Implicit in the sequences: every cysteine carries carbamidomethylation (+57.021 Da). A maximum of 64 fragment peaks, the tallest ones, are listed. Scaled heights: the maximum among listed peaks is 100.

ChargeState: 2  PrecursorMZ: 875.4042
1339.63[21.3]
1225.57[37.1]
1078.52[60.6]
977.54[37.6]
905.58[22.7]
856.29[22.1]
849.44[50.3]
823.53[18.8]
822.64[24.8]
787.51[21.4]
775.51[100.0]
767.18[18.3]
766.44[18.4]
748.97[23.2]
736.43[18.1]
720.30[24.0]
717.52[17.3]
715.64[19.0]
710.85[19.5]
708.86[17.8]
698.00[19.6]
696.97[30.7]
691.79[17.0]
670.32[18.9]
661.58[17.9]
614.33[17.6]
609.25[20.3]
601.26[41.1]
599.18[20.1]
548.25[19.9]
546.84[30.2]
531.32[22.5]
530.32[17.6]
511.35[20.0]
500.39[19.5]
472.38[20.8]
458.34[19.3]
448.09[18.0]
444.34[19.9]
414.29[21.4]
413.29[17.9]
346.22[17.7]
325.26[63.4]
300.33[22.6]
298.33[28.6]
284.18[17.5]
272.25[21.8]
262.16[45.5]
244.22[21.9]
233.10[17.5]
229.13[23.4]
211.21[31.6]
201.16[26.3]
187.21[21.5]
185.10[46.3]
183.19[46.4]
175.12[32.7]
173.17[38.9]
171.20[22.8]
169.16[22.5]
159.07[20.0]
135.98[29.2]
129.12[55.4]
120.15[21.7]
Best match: SLPLNFTQENNDDSR
Probability: 99%
PTMs: none
Molecular formula: C72H112N22O29
Mass error: -1.5 ppm
Intensity explained: 35%
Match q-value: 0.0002
From protein: Aspartate--tRNA ligase (aspS, P57401)
Peaks accounted for:
1339.63[21.3] [y11]
1225.57[37.1] [y10]
1078.52[60.6] [y9]
977.54[37.6] [y8]
905.58[22.7] [unknown]
856.29[22.1] [unknown]
849.44[50.3] [y7]
823.53[18.8] [unknown]
822.64[24.8] [unknown]
787.51[21.4] [unknown]
775.51[100.0] [y13(2+)]
767.18[18.3] [unknown]
766.44[18.4] [unknown]
748.97[23.2] [unknown]
736.43[18.1] [unknown]
720.30[24.0] [y6]
717.52[17.3] [unknown]
715.64[19.0] [unknown]
710.85[19.5] [unknown]
708.86[17.8] [unknown]
698.00[19.6] [unknown]
696.97[30.7] [unknown]
691.79[17.0] [unknown]
670.32[18.9] [y11(2+)]
661.58[17.9] [unknown]
614.33[17.6] [unknown]
609.25[20.3] [unknown]
601.26[41.1] [unknown]
599.18[20.1] [unknown]
548.25[19.9] [unknown]
546.84[30.2] [unknown]
531.32[22.5] [unknown]
530.32[17.6] [unknown]
511.35[20.0] [unknown]
500.39[19.5] [unknown]
472.38[20.8] [unknown]
458.34[19.3] [unknown]
448.09[18.0] [unknown]
444.34[19.9] [unknown]
414.29[21.4] [unknown]
413.29[17.9] [unknown]
346.22[17.7] [unknown]
325.26[63.4] [unknown]
300.33[22.6] [unknown]
298.33[28.6] [b3]
284.18[17.5] [unknown]
272.25[21.8] [unknown]
262.16[45.5] [y2]
244.22[21.9] [y2-H2O]
233.10[17.5] [unknown]
229.13[23.4] [unknown]
211.21[31.6] [unknown]
201.16[26.3] [b2]
187.21[21.5] [unknown]
185.10[46.3] [unknown]
183.19[46.4] [b2-H2O]
175.12[32.7] [y1]
173.17[38.9] [a2]
171.20[22.8] [unknown]
169.16[22.5] [unknown]
159.07[20.0] [unknown]
135.98[29.2] [unknown]
129.12[55.4] [unknown]
120.15[21.7] [F immonium]

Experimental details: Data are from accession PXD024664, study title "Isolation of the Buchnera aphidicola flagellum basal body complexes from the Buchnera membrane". Taxonomy: Buchnera aphidicola str. APS (Acyrthosiphon pisum). Tests a procedure to isolate flagellum basal body complexes from the membrane of the aphid endosymbiont Buchnera aphidicola. Samples were taken at five successive purification steps (lysate, pH 10, first spin, third spin, final pellet) and analysed by proteomics to follow the enrichment of flagellum-related proteins. The peptides come from proteins digested with trypsin. The mass spectrometer was Orbitrap Fusion. The fragment scans are low resolution (about ±0.5 m/z).